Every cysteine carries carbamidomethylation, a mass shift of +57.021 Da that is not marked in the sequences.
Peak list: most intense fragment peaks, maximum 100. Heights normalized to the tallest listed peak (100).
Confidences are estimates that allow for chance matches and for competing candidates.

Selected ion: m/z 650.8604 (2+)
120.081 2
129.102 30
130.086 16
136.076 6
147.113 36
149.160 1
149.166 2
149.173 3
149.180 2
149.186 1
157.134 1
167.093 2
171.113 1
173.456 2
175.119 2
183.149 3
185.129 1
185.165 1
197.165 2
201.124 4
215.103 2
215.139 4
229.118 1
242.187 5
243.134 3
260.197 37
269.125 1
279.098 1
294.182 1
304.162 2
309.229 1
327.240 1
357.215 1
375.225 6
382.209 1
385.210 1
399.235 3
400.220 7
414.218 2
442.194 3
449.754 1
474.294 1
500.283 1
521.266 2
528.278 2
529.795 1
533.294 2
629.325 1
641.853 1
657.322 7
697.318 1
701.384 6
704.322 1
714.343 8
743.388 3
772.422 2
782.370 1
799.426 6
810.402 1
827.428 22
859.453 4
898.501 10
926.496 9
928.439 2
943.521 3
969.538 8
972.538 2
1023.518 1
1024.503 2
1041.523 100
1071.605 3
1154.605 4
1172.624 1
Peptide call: LEREEGLVDIK - confident, 99%
PTMs: none; Chemical formula: C56H97N15O20; Precursor error: +2.2 ppm; Intensity explained: 78%; Bond coverage: 9 of 10; Taxon: Fusobacterium nucleatum; Observed mass: 1299.706 Da; Residues the ladder does not order: L1-E2
Identified fragments:
mz,ion
129.102,y1-H2O
130.086,y1-NH3
147.113,y1
171.113,int GL
201.124,int DI-CO
215.103,int VD
215.139,a2
229.118,int DI
242.187,y2-H2O
243.134,b2
260.197,y2
357.215,y3-H2O
375.225,y3
382.209,b3-NH3
385.210,int GLVD
399.235,b3
414.218,b7²⁺
474.294,y4
500.283,a4
521.266,b9²⁺
528.278,b4
529.795,y9²⁺
629.325,a5
641.853,precursor-H2O²⁺
657.322,b5
697.318,b6-NH3
714.343,b6
810.402,b7-NH3
827.428,b7
898.501,a8
926.496,b8
1023.518,b9-H2O
1024.503,b9-NH3
1041.523,b9
1154.605,b10

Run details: Sample from Fusobacterium nucleatum subsp. nucleatum ATCC 23726. Sample conditions: strain: ATCC 23726; material: cells; genome: NZ_CP028109.1. Digest: trypsin. The measurements used Orbitrap Fusion as the mass spectrometer and HCD for fragmentation.